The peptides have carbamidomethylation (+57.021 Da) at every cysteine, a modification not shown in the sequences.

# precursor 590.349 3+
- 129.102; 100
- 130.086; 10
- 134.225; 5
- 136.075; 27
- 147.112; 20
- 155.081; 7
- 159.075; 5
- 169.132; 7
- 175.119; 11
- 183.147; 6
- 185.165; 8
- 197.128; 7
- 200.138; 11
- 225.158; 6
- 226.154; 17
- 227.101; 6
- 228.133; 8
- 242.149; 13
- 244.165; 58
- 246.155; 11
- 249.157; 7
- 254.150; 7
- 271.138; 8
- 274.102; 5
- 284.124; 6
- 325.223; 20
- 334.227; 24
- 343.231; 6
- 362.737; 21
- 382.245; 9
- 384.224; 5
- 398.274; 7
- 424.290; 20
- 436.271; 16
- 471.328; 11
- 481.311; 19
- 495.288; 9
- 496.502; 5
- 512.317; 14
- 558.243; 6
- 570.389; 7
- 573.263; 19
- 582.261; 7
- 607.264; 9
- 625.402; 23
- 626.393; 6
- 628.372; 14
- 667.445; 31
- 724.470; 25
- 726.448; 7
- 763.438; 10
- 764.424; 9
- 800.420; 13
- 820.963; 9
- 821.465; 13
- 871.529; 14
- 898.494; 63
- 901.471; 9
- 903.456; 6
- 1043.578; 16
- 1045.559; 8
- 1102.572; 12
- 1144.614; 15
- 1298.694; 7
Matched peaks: 129.10 y_1-H2O, 130.09 y_1-NH3, 147.11 y_1, 155.08 int GP, 159.08 int TG, 169.13 int PV-CO, 197.13 int PV, 200.14 int NL-CO, 225.16 b_2-NH3, 226.15 y_2-H2O, 228.13 int NL, 244.17 y_2, 254.15 int GPV, 271.14 int GVN, 274.10 int TGD, 325.22 y_3-H2O, 334.23 y_6^2+, 343.23 y_3, 362.74 y_7^2+, 382.25 int GPVK, 384.22 int LGVN, 398.27 b_4, 424.29 int PVKV, 436.27 y_8^2+, 471.33 y_4, 495.29 b_5-NH3, 512.32 b_5, 570.39 y_5, 625.40 b_6, 667.45 y_6, 724.47 y_7, 726.45 b_7, 763.44 b_15^2+, 764.42 y_15^2+, 820.96 y_16^2+, 821.47 y_16^2+ isotope, 871.53 y_8, 898.49 b_9, 1043.58 y_10, 1045.56 b_10, 1102.57 b_11, 1144.61 y_11, 1298.69 b_13
Proposed peptide: KLGVNLTGDFGPVKVPK
Assignment confidence: high
Molecular formula: C82H137N21O22
Share of listed intensity explained: 77%
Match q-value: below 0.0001
Protein: Signal peptidase I (BATR1942_04970, A0ABM5LVM0)
Residues: 131-147
Species: Bacillus atrophaeus

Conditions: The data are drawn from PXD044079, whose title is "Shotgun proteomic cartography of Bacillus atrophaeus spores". The sample was obtained from Bacillus atrophaeus ATCC 9372. Sample conditions: strain: ATCC 9372; material: spores; extract: SDS-PAGE single band, trypsin digest. Protein cleavage by trypsin. Acquisition instrument: Q Exactive HF.